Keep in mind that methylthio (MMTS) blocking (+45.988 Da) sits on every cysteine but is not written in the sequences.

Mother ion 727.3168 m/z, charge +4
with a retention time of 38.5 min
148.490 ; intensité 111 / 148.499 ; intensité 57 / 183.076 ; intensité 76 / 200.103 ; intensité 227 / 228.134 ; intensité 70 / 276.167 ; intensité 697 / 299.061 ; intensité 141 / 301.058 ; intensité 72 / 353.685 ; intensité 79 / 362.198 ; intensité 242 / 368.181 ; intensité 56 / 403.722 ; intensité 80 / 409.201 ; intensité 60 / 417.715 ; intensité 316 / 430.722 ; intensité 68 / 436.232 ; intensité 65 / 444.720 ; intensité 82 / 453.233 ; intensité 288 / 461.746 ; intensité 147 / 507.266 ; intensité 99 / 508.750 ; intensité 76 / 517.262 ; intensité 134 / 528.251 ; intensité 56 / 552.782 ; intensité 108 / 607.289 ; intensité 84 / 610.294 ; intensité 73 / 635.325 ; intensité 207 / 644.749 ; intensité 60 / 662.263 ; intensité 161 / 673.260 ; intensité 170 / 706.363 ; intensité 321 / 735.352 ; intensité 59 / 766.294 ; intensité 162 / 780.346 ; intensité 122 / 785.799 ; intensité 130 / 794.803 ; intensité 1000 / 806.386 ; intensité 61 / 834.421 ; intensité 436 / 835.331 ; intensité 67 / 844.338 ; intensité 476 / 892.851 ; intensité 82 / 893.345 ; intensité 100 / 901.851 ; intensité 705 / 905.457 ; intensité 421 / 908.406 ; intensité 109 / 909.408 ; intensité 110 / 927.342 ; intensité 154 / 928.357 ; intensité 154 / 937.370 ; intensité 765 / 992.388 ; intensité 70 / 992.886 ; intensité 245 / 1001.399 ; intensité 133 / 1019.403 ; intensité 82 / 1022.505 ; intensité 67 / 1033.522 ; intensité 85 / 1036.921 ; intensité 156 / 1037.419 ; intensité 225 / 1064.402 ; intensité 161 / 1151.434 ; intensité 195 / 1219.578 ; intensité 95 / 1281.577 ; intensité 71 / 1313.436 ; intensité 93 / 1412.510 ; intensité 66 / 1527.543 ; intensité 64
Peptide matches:
* VQAHAQAQAQADVGGEGHSHSCYHDTR (99%)
Modified residues: only the fixed ones; Chemical formula: C117H176N42O42S2; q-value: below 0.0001; From protein: E3 ubiquitin-protein ligase TRIM35 (Trim35, Q8C006); Position in protein: 375-401; Species: Mus musculus; Precursor neutral mass: 2905.238 Da; Residues whose order the peaks leave open: V1-Q2, A3-H4, G15-E16, S21-Y23, H24-D25, T26-R27
What each peak is: int QA = 200.103 | b2 = 228.134 | y2 = 276.167 | b7²⁺ = 353.685 | b8-NH3²⁺ = 409.201 | b8²⁺ = 417.715 | b4 = 436.232 | b9-NH3²⁺ = 444.720 | b9²⁺ = 453.233 | b5 = 507.266 | b10-NH3²⁺ = 508.750 | b10²⁺ = 517.262 | y4 = 528.251 | b11²⁺ = 552.782 | b12²⁺ = 610.294 | b6 = 635.325 | y10²⁺ = 644.749 | y11²⁺ = 673.260 | b7 = 706.363 | y13²⁺ = 766.294 | y14-H2O²⁺ = 785.799 | y14²⁺ = 794.803 | b8 = 834.421 | y15-H2O²⁺ = 835.331 | y15²⁺ = 844.338 | y16-H2O²⁺ = 892.851 | y16-NH3²⁺ = 893.345 | y16²⁺ = 901.851 | b9 = 905.457 | y7 = 927.342 | y17-H2O²⁺ = 928.357 | y17²⁺ = 937.370 | y18-H2O²⁺ = 992.388 | y18-NH3²⁺ = 992.886 | y18²⁺ = 1001.399 | b10 = 1033.522 | y19²⁺ = 1036.921 | y19²⁺ 13C = 1037.419 | y8 = 1064.402 | y9 = 1151.434 | b12 = 1219.578

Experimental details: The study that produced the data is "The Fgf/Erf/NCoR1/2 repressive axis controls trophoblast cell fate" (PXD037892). Material from Mus musculus was analysed. Recorded for this sample: strain: TSGFP trophoblast stem cell line; material: trophoblast stem cells; genotype: Tbl1x-3xFlag overexpression; treatment: PD0325901; dose: 3 µM; extract: anti-FLAG co-immunoprecipitation of nuclear extract, on-bead digest; method: Orbitrap Fusion Lumos. Proteolytic enzyme: trypsin. Precursor fragmentation: HCD.